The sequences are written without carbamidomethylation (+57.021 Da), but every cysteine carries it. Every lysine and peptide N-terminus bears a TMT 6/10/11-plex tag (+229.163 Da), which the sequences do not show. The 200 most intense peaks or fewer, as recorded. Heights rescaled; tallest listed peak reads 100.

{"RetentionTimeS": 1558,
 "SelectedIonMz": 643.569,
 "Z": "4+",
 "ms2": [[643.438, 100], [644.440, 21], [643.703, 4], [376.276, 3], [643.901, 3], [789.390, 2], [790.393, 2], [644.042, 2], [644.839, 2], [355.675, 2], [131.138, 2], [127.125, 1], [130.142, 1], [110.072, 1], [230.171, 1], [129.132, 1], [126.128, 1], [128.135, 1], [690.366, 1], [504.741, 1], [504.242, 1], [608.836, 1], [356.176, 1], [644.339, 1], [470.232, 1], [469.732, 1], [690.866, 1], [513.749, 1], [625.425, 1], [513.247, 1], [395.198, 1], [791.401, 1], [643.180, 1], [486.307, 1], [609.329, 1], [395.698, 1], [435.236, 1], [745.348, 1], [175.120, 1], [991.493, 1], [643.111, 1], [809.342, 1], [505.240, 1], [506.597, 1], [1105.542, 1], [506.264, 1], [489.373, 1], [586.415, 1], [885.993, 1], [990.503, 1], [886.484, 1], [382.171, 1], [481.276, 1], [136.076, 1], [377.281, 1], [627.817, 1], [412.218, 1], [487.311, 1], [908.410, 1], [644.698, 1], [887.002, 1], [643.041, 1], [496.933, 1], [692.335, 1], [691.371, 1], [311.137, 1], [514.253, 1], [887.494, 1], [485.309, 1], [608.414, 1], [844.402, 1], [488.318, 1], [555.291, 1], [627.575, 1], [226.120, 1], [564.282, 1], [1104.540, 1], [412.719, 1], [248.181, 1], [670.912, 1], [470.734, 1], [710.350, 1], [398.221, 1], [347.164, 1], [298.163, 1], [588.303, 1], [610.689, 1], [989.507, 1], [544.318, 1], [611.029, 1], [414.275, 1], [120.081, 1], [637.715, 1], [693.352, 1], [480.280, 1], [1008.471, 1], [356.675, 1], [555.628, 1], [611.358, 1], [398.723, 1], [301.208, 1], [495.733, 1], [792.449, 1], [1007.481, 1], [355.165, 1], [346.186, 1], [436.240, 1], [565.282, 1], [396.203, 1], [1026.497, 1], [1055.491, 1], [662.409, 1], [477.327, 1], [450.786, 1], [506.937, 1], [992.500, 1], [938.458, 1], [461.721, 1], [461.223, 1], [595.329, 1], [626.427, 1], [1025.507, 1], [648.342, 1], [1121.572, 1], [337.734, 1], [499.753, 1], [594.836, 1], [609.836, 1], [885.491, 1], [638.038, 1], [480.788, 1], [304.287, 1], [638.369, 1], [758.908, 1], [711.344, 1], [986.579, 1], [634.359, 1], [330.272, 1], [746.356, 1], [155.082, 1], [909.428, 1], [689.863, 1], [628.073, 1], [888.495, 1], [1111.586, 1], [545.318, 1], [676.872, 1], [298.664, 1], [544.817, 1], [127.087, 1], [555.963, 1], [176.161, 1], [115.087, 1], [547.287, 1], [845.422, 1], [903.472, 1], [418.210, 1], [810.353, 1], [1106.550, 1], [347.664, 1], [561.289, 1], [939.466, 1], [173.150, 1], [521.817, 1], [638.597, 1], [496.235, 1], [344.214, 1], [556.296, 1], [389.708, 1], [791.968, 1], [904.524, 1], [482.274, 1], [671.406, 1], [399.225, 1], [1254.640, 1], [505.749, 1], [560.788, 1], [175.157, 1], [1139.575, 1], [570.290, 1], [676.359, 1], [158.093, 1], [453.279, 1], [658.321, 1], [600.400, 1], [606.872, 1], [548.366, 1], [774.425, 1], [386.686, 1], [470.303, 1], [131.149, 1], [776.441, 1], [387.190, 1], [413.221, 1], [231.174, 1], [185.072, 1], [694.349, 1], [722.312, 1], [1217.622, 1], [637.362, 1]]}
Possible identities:
1) KGEADGAEYHFVSAEEM[Oxidation]AR | good
Modifications: oxidation on M17
Matched intensity: 10%
Bond coverage: 10 of 18
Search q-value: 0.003
Observed mass: 2570.247 Da
Order not fixed by the main ion series: K1-D5, G6-A7, A14-E15, E16-A18
Marked peaks:
110.072	imm H
120.081	imm F
126.128	reporter ion
127.125	reporter ion
128.135	reporter ion
129.132	reporter ion
130.142	reporter ion
131.138	reporter ion
131.149	reporter ion
136.076	imm Y
158.093	y1-NH3
175.120	y1
230.171	tag ion
231.174	tag ion+i
480.280	b5^2
506.264	b10^3
506.597	b10^3+i
506.937	b10^3+2i
544.318	b7^2
544.817	b7^2+i
545.318	b7^2+2i
555.291	b11^3
555.628	b11^3+i
555.963	b11^3+2i
556.296	b11^3+3i
588.303	b12^3
608.836	b8^2
627.575	p-CH4SO^4
658.321	y6-CH4SO
690.366	b9^2
690.866	b9^2+i
691.371	b9^2+2i
722.312	y6
745.348	y7-CH4SO
746.356	y7-CH4SO+i
758.908	b10^2
809.342	y7
908.410	y8
991.493	y9-CH4SO
992.500	y9-CH4SO+i
1025.507	b15^2
1055.491	y9

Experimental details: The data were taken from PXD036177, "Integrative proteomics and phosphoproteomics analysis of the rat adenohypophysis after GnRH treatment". The sample analysed here came from Rattus norvegicus. The sample: material: adenohypophysis; multiplexed conditions: negative control and GnRH (gonadorelin) treated. The protease used was trypsin. Instrument and fragmentation method: Q Exactive HF, HCD.